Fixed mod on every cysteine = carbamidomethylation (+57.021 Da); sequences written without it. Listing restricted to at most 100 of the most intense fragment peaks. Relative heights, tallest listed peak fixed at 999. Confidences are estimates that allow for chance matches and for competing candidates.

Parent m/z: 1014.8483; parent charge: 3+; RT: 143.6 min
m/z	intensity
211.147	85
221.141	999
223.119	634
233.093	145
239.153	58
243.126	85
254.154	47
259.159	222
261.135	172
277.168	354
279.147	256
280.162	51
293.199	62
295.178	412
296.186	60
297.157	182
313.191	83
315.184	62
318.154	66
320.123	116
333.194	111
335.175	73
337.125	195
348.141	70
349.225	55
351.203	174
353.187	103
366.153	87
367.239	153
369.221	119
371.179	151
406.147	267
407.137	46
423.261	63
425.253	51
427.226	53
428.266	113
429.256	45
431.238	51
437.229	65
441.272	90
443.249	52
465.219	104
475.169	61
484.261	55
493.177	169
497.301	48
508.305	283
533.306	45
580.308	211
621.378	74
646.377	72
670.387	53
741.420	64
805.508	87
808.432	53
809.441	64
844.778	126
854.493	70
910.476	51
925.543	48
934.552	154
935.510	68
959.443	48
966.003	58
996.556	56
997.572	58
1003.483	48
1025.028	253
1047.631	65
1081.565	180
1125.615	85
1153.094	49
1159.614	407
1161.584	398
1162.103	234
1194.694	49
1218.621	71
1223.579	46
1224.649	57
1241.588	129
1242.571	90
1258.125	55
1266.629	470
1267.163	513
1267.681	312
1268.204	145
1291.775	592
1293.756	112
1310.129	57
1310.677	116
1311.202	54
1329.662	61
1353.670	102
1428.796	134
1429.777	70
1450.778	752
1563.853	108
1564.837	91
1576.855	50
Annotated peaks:
337.13: b_2
406.15: b_3-18
484.26: internal-PLCL
493.18: b_4-18
508.31: y_4
621.38: y_5
646.38: y_11^2+
805.51: y_7
910.48: y_15^2+
934.55: y_8
966.00: y_16-17^2+
1025.03: y_17^2+
1047.63: y_9
1081.57: y_18^2+
1153.09: y_19-17^2+
1161.58: y_19^2+
1194.69: y_10
1258.13: y_21-17^2+
1291.78: y_11
1353.67: y_23^2+
1428.80: y_12
Proposed peptides: {"[+42.0106]-MYSSPLCLTQDEFHPFIEALLPHVR": "99%"}
Mods: acetylation on the N-terminus | Chemical formula: C139H208N34O39S2 | Calculated monoisotopic mass: 3041.4779 Da | Precursor mass error: +14.8 ppm | Share of listed intensity explained: 23% | Bond coverage: 13 of 24 | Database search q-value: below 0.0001 | Protein match: Nuclear factor 1 C-type (NFIC, P08651) | Protein positions: 1-25 | Residues the ladder does not order: M1-Y2, S3-L6, T9-Q10, D11-F13, A19-L20, P22-R25
Probable second peptide in the scan: FSMVLPEVEAALAEIPGVR (2+), giving y_6 670.39, y_7 741.42, y_9 925.54, y_11 1125.62, y_14 1450.78

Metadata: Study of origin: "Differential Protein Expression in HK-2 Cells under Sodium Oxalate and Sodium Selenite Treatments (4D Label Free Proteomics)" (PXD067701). Species: Homo sapiens. Protease: trypsin. Fragmentation was carried out by HCD, with Q Exactive as the instrument.